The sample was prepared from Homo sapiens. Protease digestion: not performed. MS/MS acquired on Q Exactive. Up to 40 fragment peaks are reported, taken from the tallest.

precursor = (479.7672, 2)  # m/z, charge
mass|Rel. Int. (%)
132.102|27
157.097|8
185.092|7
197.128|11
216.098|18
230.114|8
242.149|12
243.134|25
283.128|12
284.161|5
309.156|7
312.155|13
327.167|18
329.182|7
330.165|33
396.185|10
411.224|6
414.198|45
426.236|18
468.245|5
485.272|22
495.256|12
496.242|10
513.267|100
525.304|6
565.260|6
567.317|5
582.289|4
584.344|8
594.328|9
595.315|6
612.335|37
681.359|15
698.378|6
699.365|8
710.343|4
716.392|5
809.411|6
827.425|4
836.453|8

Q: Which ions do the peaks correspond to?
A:
132.102: y1
185.092: b2
414.198: b4
513.267: b5
612.335: b6
699.365: b7
827.425: b8
242.149: y2-H2O
243.134: y2-NH3
329.182: y3-H2O
330.165: y3-NH3
396.185: b4-H2O
495.256: b5-H2O
496.242: b5-NH3
594.328: b6-H2O
681.359: b7-H2O
809.411: b8-H2O
157.097: a2
485.272: a5
584.344: a6
216.098: int SQ
230.114: int TQ
309.156: int PTQ-H2O
327.167: int PTQ
426.236: int PTQV
525.304: int PTQVV

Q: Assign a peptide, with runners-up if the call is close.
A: SPTQVVSQL
Reliability: high

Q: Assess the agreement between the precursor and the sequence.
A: Calculated m/z: 479.7638; error: +7.0 ppm.

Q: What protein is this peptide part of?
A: Myocardin-related transcription factor A (MRTFA, Q969V6), residues 156 to 164.

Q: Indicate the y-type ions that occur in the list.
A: y1.

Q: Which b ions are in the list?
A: b2, b4, b5, b6, b7 and b8.